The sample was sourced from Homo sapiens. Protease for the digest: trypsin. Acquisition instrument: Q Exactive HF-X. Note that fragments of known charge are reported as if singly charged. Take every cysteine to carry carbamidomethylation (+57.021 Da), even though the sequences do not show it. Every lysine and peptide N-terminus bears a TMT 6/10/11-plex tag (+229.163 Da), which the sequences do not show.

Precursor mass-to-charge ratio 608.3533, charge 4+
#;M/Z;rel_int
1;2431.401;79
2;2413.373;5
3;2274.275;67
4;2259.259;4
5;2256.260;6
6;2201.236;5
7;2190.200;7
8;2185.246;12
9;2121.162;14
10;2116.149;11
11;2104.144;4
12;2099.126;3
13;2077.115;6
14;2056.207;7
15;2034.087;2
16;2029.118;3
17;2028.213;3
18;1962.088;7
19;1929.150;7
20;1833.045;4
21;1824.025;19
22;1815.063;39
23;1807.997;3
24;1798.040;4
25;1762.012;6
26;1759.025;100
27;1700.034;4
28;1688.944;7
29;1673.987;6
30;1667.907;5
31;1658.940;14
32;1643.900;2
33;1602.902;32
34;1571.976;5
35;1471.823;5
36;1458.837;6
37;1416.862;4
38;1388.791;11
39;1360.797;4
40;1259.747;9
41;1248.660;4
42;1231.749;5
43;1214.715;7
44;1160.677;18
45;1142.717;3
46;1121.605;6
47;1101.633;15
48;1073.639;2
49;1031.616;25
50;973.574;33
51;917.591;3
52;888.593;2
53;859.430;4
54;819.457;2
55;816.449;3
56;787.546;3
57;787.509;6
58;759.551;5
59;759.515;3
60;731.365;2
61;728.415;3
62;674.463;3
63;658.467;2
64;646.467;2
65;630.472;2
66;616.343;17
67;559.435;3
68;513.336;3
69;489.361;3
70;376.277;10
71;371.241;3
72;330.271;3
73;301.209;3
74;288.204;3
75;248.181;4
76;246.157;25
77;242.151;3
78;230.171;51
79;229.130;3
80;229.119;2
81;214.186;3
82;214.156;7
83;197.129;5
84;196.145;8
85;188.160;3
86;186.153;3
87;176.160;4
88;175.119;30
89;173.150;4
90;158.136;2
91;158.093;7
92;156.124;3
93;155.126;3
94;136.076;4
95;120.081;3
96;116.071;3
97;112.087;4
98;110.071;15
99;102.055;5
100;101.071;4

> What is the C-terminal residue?
R, that is, arginine.

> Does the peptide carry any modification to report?
No, none to report.

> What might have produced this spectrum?
AKEADQLKQDLQEAR - 99%

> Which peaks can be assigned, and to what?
[(175.12, "y1"), (246.16, "y2"), (616.34, "y5"), (731.37, "y6"), (859.43, "y7"), (1643.90, "y12"), (301.21, "b1"), (658.47, "b2"), (787.51, "b3"), (973.57, "b5"), (1101.63, "b6"), (1214.72, "b7"), (1571.98, "b8"), (1700.03, "b9"), (1815.06, "b10"), (2056.21, "b12"), (2185.25, "b13"), (158.09, "y1-NH3"), (229.13, "y2-NH3"), (1798.04, "b10-NH3"), (630.47, "a2"), (759.52, "a3"), (1073.64, "a6"), (2028.21, "a12"), (101.07, "imm(Q)"), (102.06, "imm(E)"), (112.09, "imm(R-NH3)"), (230.17, "intact tag")]